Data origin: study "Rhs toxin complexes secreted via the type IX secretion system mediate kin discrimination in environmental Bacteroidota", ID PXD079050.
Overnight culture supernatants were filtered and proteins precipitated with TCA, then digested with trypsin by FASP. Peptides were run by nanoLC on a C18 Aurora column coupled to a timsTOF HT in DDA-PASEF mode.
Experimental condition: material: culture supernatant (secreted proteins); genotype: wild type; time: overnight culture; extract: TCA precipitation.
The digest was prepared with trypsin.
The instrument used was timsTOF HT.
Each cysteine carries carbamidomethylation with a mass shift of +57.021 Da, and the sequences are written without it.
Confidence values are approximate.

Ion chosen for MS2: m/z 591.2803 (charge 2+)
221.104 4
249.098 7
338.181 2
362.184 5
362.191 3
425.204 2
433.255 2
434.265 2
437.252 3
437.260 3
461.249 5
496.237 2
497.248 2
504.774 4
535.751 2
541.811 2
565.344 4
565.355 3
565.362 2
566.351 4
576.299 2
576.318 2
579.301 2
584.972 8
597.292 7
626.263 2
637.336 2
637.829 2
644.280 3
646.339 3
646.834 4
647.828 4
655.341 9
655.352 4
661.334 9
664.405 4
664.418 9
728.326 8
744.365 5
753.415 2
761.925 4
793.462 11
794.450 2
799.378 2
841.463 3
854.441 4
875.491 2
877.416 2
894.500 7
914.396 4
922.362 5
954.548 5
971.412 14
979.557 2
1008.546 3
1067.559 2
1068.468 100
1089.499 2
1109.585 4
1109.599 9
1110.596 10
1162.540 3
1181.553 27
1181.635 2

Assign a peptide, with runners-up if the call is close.
IPGDAMTAYDK (prob. 99%)

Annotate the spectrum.
425.20 [y3], 496.24 [y4], 597.29 [y5], 728.33 [y6], 799.38 [y7], 914.40 [y8], 971.41 [y9], 1068.47 [y10], 1181.55 [parent]

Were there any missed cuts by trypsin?
Zero missed sites.

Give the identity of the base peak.
You are looking at y10 at m/z 1068.468, which corresponds to the last 10 residues (PGDAMTAYDK), charge 1+.